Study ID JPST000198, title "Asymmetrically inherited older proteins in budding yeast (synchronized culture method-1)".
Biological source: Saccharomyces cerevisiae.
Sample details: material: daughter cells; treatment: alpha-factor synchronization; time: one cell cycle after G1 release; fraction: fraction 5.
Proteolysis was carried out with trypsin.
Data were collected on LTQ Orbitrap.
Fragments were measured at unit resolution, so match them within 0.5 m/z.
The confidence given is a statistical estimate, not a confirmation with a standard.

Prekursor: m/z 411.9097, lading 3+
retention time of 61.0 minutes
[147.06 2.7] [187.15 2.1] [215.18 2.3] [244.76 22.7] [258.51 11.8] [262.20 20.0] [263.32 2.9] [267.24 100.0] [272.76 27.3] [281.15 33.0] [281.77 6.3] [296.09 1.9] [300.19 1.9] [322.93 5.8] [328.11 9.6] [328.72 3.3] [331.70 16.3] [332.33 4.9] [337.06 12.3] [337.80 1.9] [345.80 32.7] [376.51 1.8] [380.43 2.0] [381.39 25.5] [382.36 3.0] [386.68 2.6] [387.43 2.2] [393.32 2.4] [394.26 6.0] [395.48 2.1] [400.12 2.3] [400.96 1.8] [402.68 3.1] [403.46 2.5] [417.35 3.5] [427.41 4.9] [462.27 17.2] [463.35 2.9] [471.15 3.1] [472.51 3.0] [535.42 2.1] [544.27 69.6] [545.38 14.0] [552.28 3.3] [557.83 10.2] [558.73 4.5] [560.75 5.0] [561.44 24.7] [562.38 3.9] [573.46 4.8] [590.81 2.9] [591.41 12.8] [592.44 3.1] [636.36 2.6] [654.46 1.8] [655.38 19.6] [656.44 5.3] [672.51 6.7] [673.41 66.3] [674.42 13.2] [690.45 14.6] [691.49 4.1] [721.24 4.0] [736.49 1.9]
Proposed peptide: LK[Label:13C(6)]DVVEYLDK[Label:13C(6)] - very high, 98%
Modifications: a heavy SILAC label on K2 and a heavy SILAC label on K10; Formula: C44[13C]12H92N12O18; Monoisotopic mass: 1232.7055 Da; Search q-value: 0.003; Observed mass: 1232.707 Da; Order not fixed by the main ion series: L1-V4, L8-K10
Fragment ions:
281.15,b5(2+)
337.06,y5(2+) or b6-H2O(2+)
345.80,b6(2+)
381.39,y3
382.36,y3 iso1
462.27,b4
463.35,b4 iso1
544.27,y4
545.38,y4 iso1
561.44,b5
562.38,b5 iso1
655.38,y5-H2O
656.44,y5-H2O iso1
673.41,y5
674.42,y5 iso1
690.45,b6
691.49,b6 iso1